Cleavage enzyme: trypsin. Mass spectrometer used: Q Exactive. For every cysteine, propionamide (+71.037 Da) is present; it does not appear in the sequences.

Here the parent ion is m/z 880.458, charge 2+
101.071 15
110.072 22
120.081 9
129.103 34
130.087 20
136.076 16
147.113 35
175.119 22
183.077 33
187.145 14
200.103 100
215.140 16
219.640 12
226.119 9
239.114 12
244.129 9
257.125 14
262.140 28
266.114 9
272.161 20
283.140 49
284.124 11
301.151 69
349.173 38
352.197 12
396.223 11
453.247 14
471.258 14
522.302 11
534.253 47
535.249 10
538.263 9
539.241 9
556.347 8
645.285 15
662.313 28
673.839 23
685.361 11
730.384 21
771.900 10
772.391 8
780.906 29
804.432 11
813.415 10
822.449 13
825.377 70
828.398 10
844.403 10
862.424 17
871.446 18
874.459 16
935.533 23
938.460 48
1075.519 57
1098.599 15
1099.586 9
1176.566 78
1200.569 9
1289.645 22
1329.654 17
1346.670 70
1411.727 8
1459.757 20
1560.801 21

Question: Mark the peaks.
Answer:
147.11: y1 +K
262.14: y2 +D
349.17: y3 +S
534.25: y5 +GQ
662.31: y6 +Q
825.38: y7 +Y
938.46: y8 +L
1075.52: y9 +H
538.26: y9++
1176.57: y10 +T
1289.65: y11 +I
1346.67: y12 +G
673.84: y12++
1459.76: y13 +L
730.38: y13++
1560.80: y14 +T
780.91: y14++
200.10: b2 +AQ
301.15: b3 +T
471.26: b5 +LG
822.45: b8 +ITH
935.53: b9 +L
1098.60: b10 +Y
1411.73: b13 +QGQ
129.10: y1-H2O
130.09: y1-NH3
244.13: y2-H2O
645.29: y6-NH3
1329.65: y12-NH3
771.90: y14-H2O++
772.39: y14-NH3++
183.08: b2-NH3
283.14: b3-H2O
284.12: b3-NH3
396.22: b4-H2O
453.25: b5-H2O
804.43: b8-H2O
871.45: parent-H2O++
187.15: int(TL-CO)
215.14: int(TL)
239.11: int(TH)
272.16: int(TLG)
352.20: int(ITH)
101.07: imm. Q
110.07: imm. H
136.08: imm. Y

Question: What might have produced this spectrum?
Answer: AQTLGITHLYQGQSDK
Match probability: 0.99

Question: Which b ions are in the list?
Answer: b2, b3, b5, b8, b9, b10 and b13.

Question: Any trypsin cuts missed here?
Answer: Count: 0.

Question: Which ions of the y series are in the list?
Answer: y1, y2, y3, y5, y6, y7, y8, y9, y10, y11, y12, y13 and y14.

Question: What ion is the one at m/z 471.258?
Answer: m/z 471.258, ion b5, the first 5 residues (AQTLG), charge 1+.